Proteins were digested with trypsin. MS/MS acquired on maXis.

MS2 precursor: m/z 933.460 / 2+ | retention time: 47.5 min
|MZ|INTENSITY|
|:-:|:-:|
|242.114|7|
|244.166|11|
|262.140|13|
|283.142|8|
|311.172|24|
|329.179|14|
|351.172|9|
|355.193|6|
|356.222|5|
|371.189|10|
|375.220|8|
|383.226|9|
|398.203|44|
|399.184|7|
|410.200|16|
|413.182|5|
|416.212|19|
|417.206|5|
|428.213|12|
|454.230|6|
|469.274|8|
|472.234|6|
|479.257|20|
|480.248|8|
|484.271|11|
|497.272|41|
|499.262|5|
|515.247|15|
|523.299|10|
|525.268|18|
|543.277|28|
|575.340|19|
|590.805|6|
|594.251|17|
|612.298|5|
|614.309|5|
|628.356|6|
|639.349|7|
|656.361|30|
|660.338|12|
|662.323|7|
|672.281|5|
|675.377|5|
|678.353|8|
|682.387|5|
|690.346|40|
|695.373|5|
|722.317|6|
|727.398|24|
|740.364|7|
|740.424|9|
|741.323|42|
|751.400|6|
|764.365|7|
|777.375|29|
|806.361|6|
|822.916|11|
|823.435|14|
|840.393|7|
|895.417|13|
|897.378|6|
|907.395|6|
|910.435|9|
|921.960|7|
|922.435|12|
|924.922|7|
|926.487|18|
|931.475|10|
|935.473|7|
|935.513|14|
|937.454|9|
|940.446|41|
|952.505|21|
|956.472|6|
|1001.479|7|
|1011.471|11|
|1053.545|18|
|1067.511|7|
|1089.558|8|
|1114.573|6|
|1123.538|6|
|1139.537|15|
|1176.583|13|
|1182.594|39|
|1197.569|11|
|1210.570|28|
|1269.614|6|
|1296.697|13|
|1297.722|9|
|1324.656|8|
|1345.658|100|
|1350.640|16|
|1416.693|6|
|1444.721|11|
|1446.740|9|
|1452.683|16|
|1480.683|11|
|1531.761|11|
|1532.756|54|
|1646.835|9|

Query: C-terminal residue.
Lysine, written K.

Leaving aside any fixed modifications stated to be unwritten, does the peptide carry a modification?
No, none.

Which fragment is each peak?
{"y2 +PK": 244.166, "y6": 690.346, "y7 +S": 777.375, "y8 +Y": 940.446, "y9 +A": 1011.471, "y10 +Q": 1139.537, "y11 +A": 1210.570, "y12++ +L": 662.323, "y13 +E": 1452.683, "b6": 543.277, "b7 +L": 656.361, "b8 +A": 727.398, "b10 +QA": 926.487, "b11 +Y": 1089.558, "b12 +S": 1176.583, "y4-H2O": 428.213, "y8-H2O": 922.435, "b4-H2O": 283.142, "b6-H2O": 525.268}

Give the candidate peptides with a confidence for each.
AASALELAQAYSPFSDPK (0.90)

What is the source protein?
T23J18.15 (Q9LPY6), residues 562 to 579 (shared; other genes: 2).

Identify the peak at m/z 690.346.
m/z 690.346 = y6; the last 6 residues (PFSDPK), charge 1+.

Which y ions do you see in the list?
y2, y6, y7, y8, y9, y10, y11, y12 and y13.

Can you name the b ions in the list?
b6, b7, b8, b10, b11 and b12.